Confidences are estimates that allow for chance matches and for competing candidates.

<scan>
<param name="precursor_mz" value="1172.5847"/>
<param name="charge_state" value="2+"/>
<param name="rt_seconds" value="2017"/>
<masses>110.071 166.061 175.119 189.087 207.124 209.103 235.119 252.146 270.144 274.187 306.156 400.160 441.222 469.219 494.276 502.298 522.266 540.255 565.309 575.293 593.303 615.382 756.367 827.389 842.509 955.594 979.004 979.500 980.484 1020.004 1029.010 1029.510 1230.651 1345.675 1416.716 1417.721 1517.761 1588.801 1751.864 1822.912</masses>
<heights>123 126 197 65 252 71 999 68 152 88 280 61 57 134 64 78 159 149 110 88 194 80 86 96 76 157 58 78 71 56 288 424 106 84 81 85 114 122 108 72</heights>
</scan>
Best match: STVPHAYATADC(+57.02)DLGAVLK(+100.02)VR - 99%
PTMs: carbamidomethylation on C12 and succinylation on K19
Formula: C101H162N28O34S
Precursor mass error: +0.8 ppm
Bond coverage: 16 of 20
Protein match: Pyruvate dehydrogenase protein X component, mitochondrial (Pdhx, Q8BKZ9)
Location: 296-316
Protein's organism: Mus musculus
Precursor neutral mass: 2343.155 Da
Stretches of unproven order: S1-T2, C12-D13, G15-V17
Labelled peaks: 110.071 [H immonium]; 175.119 [y1]; 189.087 [b2]; 207.124 [int. PH-28]; 209.103 [int. HA]; 235.119 [int. PH]; 270.144 [b3-18]; 274.187 [y2]; 306.156 [int. PHA]; 469.219 [int. PHAY]; 502.298 [y3]; 522.266 [b5]; 540.255 [int. PHAYA]; 565.309 [a6]; 575.293 [b6-18]; 593.303 [b6]; 615.382 [y4]; 756.367 [b7]; 842.509 [y7]; 955.594 [y8]; 980.484 [y17(2+)]; 1020.004 [y18-18(2+)]; 1029.010 [y18(2+)]; 1029.510 [y18(2+) M+1]; 1230.651 [y10]; 1345.675 [y11]; 1416.716 [y12]; 1417.721 [y12 M+1]; 1517.761 [y13]; 1588.801 [y14]; 1751.864 [y15]; 1822.912 [y16]

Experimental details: The analysed material came from Mus musculus. Recorded for this sample: strain: C57BL/6; material: brain tissue; treatment: sham (saline injection); time: 3 days after surgery; extract: succinyllysine-enriched peptides. Proteolytic enzyme: trypsin. Which instrument and fragmentation? Q Exactive HF and HCD.